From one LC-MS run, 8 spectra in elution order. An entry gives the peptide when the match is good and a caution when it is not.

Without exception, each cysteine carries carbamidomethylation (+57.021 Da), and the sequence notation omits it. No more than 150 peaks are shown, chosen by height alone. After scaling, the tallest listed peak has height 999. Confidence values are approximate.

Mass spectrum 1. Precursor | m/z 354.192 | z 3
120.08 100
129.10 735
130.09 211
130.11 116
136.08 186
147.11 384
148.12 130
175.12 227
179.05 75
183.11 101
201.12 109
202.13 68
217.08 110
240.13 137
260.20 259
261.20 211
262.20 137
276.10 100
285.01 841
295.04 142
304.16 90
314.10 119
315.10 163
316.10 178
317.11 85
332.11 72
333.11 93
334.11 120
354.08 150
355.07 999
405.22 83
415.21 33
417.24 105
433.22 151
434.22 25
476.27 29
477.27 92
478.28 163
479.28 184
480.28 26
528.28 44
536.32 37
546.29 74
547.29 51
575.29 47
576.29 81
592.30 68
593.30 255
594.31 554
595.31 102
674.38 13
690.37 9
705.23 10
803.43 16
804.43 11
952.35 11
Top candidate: unknown

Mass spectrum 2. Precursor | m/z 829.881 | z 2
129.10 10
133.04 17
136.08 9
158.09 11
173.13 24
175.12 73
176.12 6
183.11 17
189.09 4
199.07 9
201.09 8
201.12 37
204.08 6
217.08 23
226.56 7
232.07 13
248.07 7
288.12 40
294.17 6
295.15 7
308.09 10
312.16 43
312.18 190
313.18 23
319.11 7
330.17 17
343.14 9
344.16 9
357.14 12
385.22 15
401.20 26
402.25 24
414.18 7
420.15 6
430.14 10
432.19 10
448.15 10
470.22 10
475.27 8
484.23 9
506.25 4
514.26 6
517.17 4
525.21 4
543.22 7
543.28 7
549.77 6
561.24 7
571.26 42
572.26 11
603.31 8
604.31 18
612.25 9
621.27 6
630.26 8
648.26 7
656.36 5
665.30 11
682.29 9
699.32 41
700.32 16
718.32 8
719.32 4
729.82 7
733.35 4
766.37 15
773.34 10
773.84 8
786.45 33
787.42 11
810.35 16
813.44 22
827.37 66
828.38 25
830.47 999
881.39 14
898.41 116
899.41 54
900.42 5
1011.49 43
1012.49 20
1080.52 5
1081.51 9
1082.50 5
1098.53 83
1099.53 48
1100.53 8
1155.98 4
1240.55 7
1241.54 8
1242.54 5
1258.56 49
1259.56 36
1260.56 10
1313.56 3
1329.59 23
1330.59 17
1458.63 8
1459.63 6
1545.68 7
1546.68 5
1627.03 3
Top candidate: ISEACSLAQQSGDHR
Probability: 99%
Explained peaks: 133.04 is imm C(cam), 158.09 is y1-NH3, 173.13 is a2, 175.12 is y1, 176.12 is y1 iso1, 183.11 is b2-H2O, 189.09 is int SE-CO, 199.07 is int SE-H2O, 201.09 is int EA, 201.12 is b2, 204.08 is int AC-CO, 217.08 is int SE, 232.07 is int AC, 248.07 is int CS, 288.12 is int SEA, 294.17 is y2-H2O, 295.15 is y2-NH3, 312.16 is b3-H2O, 312.18 is y2, 313.18 is y2 iso1, 319.11 is int ACS, 330.17 is b3, 344.16 is int QQS, 401.20 is b4, 432.19 is int ACSL, 448.15 is int SEAC, 484.23 is y4, 506.25 is y9++, 543.22 is b5-H2O, 549.77 is y10++, 561.24 is b5, 571.26 is y5, 572.26 is y5 iso1, 621.27 is y11-NH3++, 630.26 is b6-H2O, 648.26 is b6, 665.30 is y12++, 682.29 is y6-NH3, 699.32 is y6, 700.32 is y6 iso1, 729.82 is y13++, 773.34 is y14++, 773.84 is y14++ iso1, 810.35 is y7-NH3, 827.37 is y7, 828.38 is y7 iso1, 881.39 is y8-NH3, 898.41 is y8, 899.41 is y8 iso1, 900.42 is y8 iso2, 1011.49 is y9, 1012.49 is y9 iso1, 1080.52 is y10-H2O, 1081.51 is y10-NH3, 1098.53 is y10, 1099.53 is y10 iso1, 1100.53 is y10 iso2, 1240.55 is y11-H2O, 1241.54 is y11-NH3, 1242.54 is y11-NH3 iso1, 1258.56 is y11, 1259.56 is y11 iso1, 1260.56 is y11 iso2, 1329.59 is y12, 1330.59 is y12 iso1, 1458.63 is y13, 1459.63 is y13 iso1, 1545.68 is y14, 1546.68 is y14 iso1

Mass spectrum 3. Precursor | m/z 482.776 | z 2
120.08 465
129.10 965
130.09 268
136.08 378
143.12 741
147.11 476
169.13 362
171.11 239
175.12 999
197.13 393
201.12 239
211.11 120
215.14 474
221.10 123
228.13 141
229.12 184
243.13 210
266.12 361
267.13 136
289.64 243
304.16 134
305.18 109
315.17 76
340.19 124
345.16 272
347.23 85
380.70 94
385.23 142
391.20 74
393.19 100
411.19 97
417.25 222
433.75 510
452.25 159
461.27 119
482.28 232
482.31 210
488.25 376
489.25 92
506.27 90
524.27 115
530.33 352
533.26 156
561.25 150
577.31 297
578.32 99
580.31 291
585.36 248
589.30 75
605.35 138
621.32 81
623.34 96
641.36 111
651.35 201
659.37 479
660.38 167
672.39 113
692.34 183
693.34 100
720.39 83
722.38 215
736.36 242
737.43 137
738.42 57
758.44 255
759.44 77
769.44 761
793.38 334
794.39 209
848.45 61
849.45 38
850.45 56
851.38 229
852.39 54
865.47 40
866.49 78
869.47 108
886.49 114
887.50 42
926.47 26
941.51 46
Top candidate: VQYINSIK
Probability: 90%
Explained peaks: 129.10 is y1-H2O, 130.09 is y1-NH3, 136.08 is imm Y, 147.11 is y1, 211.11 is b2-NH3, 228.13 is b2, 347.23 is y3, 391.20 is b3, 461.27 is y4, 720.39 is y6-NH3, 848.45 is y7-NH3, 849.45 is y7-NH3 iso1, 865.47 is y7
Apparently also in the isolation window: GTHQHQVELIER, charge 3, m/z 482.92; its peaks: 175.12 is y1, 304.16 is y2, 417.25 is y3, 530.33 is y4, 561.25 is b5, 659.37 is y5, 758.44 is y6, 886.49 is y7

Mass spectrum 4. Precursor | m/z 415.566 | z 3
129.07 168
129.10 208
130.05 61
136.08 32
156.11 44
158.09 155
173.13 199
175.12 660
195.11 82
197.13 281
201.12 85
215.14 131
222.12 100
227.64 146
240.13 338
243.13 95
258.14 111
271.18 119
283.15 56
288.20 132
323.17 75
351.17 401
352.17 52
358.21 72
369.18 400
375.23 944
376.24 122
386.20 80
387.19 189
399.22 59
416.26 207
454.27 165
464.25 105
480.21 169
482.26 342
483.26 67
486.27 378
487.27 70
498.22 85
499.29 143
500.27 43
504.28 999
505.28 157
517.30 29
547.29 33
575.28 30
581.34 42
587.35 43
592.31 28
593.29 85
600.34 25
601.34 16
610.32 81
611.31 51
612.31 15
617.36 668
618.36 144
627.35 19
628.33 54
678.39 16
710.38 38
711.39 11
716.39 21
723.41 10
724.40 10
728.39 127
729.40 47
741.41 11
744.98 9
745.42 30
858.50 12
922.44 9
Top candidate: EKEIQLESLR
Probability: 99%
Explained peaks: 158.09 is y1-NH3, 173.13 is int SL-CO, 175.12 is y1, 201.12 is int SL, 215.14 is int EI-CO, 240.13 is b2-H2O, 243.13 is int EI, 258.14 is b2, 271.18 is y2-NH3, 288.20 is y2, 358.21 is y3-NH3, 369.18 is b3-H2O, 375.23 is y3, 376.24 is y3 iso1, 387.19 is b3, 482.26 is b4-H2O, 483.26 is b4-H2O iso1, 486.27 is y4-H2O, 487.27 is y4-H2O iso1, 499.29 is int KEIQ, 500.27 is b4, 504.28 is y4, 505.28 is y4 iso1, 600.34 is y5-NH3, 601.34 is y5-NH3 iso1, 610.32 is b5-H2O, 611.31 is b5-NH3, 612.31 is b5-NH3 iso1, 617.36 is y5, 618.36 is y5 iso1, 628.33 is b5, 723.41 is b6-H2O, 728.39 is y6-NH3, 729.40 is y6-NH3 iso1, 741.41 is b6, 745.42 is y6, 858.50 is y7

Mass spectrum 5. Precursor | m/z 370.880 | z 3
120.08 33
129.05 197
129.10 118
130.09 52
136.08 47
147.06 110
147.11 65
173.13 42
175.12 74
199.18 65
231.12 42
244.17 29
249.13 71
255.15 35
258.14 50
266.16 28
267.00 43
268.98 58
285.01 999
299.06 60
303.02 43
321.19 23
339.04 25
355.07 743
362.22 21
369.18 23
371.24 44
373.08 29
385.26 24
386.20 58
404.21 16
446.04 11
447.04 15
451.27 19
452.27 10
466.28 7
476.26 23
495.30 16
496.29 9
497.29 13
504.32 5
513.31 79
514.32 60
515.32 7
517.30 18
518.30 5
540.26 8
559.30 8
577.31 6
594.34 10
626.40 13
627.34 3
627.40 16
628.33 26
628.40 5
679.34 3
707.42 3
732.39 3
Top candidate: KHISQLEQK
Probability: 90%
Explained peaks: 129.10 is y1-H2O, 130.09 is y1-NH3, 147.11 is y1, 249.13 is b2-NH3, 258.14 is y2-NH3, 266.16 is b2, 362.22 is b3-NH3, 386.20 is y3-H2O, 404.21 is y3, 466.28 is b4, 517.30 is y4, 518.30 is y4 iso1, 577.31 is b5-NH3, 594.34 is b5, 627.34 is y5-H2O, 628.33 is y5-NH3, 707.42 is b6, 732.39 is y6

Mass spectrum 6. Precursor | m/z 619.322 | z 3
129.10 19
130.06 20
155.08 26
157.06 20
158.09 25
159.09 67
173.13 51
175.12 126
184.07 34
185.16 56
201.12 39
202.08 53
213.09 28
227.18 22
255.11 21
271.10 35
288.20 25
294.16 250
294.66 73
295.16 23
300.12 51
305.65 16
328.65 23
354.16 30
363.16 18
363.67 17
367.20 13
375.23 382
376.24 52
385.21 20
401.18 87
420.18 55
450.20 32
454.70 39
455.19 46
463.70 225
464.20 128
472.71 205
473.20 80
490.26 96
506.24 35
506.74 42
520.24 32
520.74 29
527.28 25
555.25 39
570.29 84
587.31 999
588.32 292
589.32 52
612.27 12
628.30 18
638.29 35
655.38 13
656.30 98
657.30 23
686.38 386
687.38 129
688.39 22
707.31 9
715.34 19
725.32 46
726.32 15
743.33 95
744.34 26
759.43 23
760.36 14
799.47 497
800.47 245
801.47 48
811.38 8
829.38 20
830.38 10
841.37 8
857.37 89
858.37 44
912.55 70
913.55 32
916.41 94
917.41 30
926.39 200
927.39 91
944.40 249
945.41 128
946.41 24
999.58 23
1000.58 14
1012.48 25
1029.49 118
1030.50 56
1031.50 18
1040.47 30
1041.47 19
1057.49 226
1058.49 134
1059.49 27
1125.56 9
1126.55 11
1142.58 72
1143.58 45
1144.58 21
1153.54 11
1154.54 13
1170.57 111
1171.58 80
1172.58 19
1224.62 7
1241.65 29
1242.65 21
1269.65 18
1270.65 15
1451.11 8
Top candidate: DREPGTSNSLLVPDSLR
Probability: 99%
Explained peaks: 155.08 is int PG, 158.09 is y1-NH3, 173.13 is int SL-CO, 175.12 is y1, 184.07 is int SN-H2O, 201.12 is int SL, 202.08 is int SN, 213.09 is int PD, 227.18 is int LL, 255.11 is b2-NH3, 288.20 is y2, 294.16 is y5++, 294.66 is y5++ iso1, 295.16 is y5++ iso2, 300.12 is int PDS, 328.65 is b6++, 363.16 is b7-H2O++, 375.23 is y3, 376.24 is y3 iso1, 401.18 is b3, 420.18 is b8-H2O++, 463.70 is b9-H2O++, 464.20 is b9-H2O++ iso1, 472.71 is b9++, 473.20 is b9++ iso1, 490.26 is y4, 520.24 is b10-H2O++, 520.74 is b10-H2O++ iso1, 555.25 is b5, 570.29 is y5-NH3, 587.31 is y5, 588.32 is y5 iso1, 589.32 is y5 iso2, 628.30 is a6, 638.29 is b6-H2O, 656.30 is b6, 657.30 is b6 iso1, 686.38 is y6, 687.38 is y6 iso1, 688.39 is y6 iso2, 715.34 is a7, 725.32 is b7-H2O, 726.32 is b7-H2O iso1, 743.33 is b7, 744.34 is b7 iso1, 799.47 is y7, 800.47 is y7 iso1, 801.47 is y7 iso2, 829.38 is a8, 830.38 is a8 iso1, 857.37 is b8, 858.37 is b8 iso1, 912.55 is y8, 913.55 is y8 iso1, 916.41 is a9, 917.41 is a9 iso1, 926.39 is b9-H2O, 927.39 is b9-H2O iso1, 944.40 is b9, 945.41 is b9 iso1, 946.41 is b9 iso2, 999.58 is y9, 1000.58 is y9 iso1, 1029.49 is a10, 1030.50 is a10 iso1, 1031.50 is a10 iso2, 1040.47 is b10-NH3, 1041.47 is b10-NH3 iso1, 1057.49 is b10, 1058.49 is b10 iso1, 1059.49 is b10 iso2, 1142.58 is a11, 1143.58 is a11 iso1, 1144.58 is a11 iso2, 1153.54 is b11-NH3, 1154.54 is b11-NH3 iso1, 1170.57 is b11, 1171.58 is b11 iso1, 1172.58 is b11 iso2, 1241.65 is a12, 1242.65 is a12 iso1, 1269.65 is b12, 1270.65 is b12 iso1

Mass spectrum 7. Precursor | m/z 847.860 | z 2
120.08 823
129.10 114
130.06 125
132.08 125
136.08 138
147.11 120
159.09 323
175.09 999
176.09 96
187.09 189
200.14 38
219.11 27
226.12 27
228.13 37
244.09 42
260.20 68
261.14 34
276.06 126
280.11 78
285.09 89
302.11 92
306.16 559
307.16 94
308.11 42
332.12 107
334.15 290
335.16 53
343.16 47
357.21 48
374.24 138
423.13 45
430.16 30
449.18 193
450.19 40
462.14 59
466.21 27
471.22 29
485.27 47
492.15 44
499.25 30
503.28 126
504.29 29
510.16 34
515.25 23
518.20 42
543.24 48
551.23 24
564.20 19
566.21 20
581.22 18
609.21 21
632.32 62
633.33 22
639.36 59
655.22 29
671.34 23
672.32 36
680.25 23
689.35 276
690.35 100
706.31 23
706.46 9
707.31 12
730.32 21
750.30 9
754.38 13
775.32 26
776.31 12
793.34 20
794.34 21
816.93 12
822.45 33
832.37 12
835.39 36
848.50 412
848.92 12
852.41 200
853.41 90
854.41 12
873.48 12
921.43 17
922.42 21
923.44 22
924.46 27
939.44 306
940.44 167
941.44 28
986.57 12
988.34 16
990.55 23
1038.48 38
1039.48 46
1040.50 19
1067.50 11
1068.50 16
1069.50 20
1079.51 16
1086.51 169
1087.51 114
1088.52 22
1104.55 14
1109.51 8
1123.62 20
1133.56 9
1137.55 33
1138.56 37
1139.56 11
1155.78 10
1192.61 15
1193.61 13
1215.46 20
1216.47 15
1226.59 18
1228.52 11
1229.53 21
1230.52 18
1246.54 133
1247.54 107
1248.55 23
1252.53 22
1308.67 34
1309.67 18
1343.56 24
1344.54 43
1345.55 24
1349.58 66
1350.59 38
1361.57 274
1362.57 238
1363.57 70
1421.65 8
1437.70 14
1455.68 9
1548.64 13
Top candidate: FWDCFSYGEENLK
Probability: 99%
Explained peaks: 120.08 is imm F, 129.10 is y1-H2O, 136.08 is imm Y, 147.11 is y1, 159.09 is imm W, 200.14 is int NL-CO, 228.13 is int NL, 244.09 is int EN, 260.20 is y2, 276.06 is int DC, 280.11 is int CF-CO, 302.11 is int WD, 306.16 is a2, 307.16 is a2 iso1, 308.11 is int CF, 334.15 is b2, 335.16 is b2 iso1, 357.21 is y3-NH3, 374.24 is y3, 423.13 is int DCF, 430.16 is int GEEN, 449.18 is b3, 450.19 is b3 iso1, 462.14 is int WDC, 485.27 is y4-H2O, 503.28 is y4, 504.29 is y4 iso1, 510.16 is int DCFS, 581.22 is a4, 609.21 is b4, 632.32 is y5, 633.33 is y5 iso1, 671.34 is y6-H2O, 672.32 is y6-NH3, 689.35 is y6, 690.35 is y6 iso1, 835.39 is y7-NH3, 852.41 is y7, 853.41 is y7 iso1, 854.41 is y7 iso2, 921.43 is y8-H2O, 922.42 is y8-NH3, 939.44 is y8, 940.44 is y8 iso1, 941.44 is y8 iso2, 1068.50 is y9-H2O, 1069.50 is y9-H2O iso1, 1086.51 is y9, 1087.51 is y9 iso1, 1088.52 is y9 iso2, 1228.52 is y10-H2O, 1246.54 is y10, 1247.54 is y10 iso1, 1248.55 is y10 iso2, 1343.56 is y11-H2O, 1344.54 is y11-NH3, 1345.55 is y11-NH3 iso1, 1361.57 is y11, 1362.57 is y11 iso1, 1363.57 is y11 iso2

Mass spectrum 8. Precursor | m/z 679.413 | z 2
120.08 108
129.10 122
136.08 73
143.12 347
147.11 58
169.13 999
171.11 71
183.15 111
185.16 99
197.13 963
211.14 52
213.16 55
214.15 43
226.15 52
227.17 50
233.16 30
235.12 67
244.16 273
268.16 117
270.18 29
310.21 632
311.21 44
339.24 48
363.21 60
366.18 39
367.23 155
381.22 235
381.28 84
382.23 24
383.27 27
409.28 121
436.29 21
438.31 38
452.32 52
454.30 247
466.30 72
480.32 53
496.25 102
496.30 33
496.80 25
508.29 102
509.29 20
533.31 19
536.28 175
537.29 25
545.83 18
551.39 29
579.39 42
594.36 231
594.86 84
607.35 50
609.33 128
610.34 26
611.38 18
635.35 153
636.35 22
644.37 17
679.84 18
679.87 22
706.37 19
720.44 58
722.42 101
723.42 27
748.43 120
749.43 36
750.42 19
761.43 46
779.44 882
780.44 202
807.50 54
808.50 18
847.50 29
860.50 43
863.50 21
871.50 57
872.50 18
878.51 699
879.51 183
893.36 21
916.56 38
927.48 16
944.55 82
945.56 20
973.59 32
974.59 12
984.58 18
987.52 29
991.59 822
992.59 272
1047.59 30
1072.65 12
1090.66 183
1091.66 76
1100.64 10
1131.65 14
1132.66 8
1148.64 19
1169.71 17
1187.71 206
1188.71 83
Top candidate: GIPVLVGLLDHPK
Probability: 99%
Explained peaks: 129.10 is y1-H2O, 143.12 is a2, 147.11 is y1, 169.13 is int PV-CO, 171.11 is b2, 183.15 is int IP-CO, 185.16 is int VL-CO, 197.13 is int PV, 211.14 is int IP, 213.16 is int VL, 226.15 is y2-H2O, 227.17 is int LL, 235.12 is int HP, 244.16 is y2, 268.16 is b3, 270.18 is int LVG, 310.21 is int IPV, 311.21 is int IPV iso1, 339.24 is a4, 363.21 is y3-H2O, 366.18 is int LDH, 367.23 is b4, 381.22 is y3, 382.23 is y3 iso1, 383.27 is int LVGL, 409.28 is int PVLV, 452.32 is a5, 466.30 is int PVLVG, 480.32 is b5, 496.25 is y4, 496.30 is y9++, 496.80 is y9++ iso1, 545.83 is y10++, 551.39 is a6, 579.39 is b6, 594.36 is y11++, 594.86 is y11++ iso1, 609.33 is y5, 610.34 is y5 iso1, 722.42 is y6, 723.42 is y6 iso1, 761.43 is y7-H2O, 779.44 is y7, 780.44 is y7 iso1, 860.50 is y8-H2O, 878.51 is y8, 879.51 is y8 iso1, 991.59 is y9, 992.59 is y9 iso1, 1072.65 is y10-H2O, 1090.66 is y10, 1091.66 is y10 iso1, 1169.71 is y11-H2O, 1187.71 is y11, 1188.71 is y11 iso1

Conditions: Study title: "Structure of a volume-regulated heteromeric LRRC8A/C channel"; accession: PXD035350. The study's record names Homo sapiens and Mus musculus. Cleavage enzyme: trypsin. Instrument for these spectra: Orbitrap Exploris 480.